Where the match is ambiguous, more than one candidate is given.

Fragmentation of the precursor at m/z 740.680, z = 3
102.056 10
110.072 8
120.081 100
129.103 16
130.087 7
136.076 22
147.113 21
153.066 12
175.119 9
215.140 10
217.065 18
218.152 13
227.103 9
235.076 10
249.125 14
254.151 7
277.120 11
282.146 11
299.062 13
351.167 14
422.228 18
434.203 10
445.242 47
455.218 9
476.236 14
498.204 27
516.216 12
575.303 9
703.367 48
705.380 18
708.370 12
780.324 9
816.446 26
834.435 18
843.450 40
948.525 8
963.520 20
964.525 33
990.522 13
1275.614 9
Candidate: IM[Oxidation]QDFESDTFFPEIDLEK [60%] or another sequence or form [40%]
Fragment annotation: 102.056 = Imm-E; 120.081 = Imm-F; 129.103 = y1-H2O; 130.087 = y1-NH3; 147.113 = y1; 422.228 = y7^2; 455.218 = int PEID; 780.324 = b6; 843.450 = y7; 990.522 = y8

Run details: Sample species: Homo sapiens. The sample: strain: U-2 OS; material: cells. Digestion was done with trypsin. Instrument: Q Exactive HF, HCD.